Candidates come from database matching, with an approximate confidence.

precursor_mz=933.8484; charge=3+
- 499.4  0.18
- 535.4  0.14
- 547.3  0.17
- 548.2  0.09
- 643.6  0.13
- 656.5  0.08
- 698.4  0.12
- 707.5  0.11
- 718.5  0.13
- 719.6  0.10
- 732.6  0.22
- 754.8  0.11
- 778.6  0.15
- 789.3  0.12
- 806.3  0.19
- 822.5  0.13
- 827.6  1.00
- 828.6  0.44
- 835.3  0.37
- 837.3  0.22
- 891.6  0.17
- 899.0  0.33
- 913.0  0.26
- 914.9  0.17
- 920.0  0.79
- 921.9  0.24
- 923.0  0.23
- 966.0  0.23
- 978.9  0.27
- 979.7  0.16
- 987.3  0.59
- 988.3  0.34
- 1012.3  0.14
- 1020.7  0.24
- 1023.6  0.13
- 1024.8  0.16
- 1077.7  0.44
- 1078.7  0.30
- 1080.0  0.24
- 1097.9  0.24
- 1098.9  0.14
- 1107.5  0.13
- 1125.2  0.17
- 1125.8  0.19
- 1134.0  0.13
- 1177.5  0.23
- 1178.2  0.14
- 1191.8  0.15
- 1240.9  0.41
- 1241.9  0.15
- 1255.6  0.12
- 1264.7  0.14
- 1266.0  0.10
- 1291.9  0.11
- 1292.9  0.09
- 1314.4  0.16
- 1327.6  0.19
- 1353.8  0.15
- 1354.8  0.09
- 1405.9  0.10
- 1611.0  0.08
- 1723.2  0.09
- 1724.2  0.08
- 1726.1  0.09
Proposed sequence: (+43.01)-RWLPAGDALLQMITIHLPSPVTAQK, 0.35
Observed mass: 2798.523 Da
Fragment assignments: 499.4 [b3+], 643.6 [y6+], 698.4 [b12++], 707.5 [b6-NH3+], 754.8 [b13++], 822.5 [b7-NH3+], 827.6 [y8+], 828.6 [y8+ 13C], 987.3 [b17++], 1023.6 [b9+], 1077.7 [y10+], 1078.7 [y10+ 13C], 1177.5 [b21++], 1264.7 [b11+], 1291.9 [y12+], 1292.9 [y12+ 13C], 1327.6 [b24++], 1723.2 [b15+], 1724.2 [b15+ 13C]

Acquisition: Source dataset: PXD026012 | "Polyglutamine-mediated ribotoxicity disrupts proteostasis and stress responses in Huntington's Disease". Species listed for the study: Homo sapiens and Mus musculus. Recorded for this sample: method: CID, ion trap MS/MS peak list (MaxQuant). Proteins were digested with trypsin. Low-resolution MS/MS; allow 0.5 m/z on fragment masses.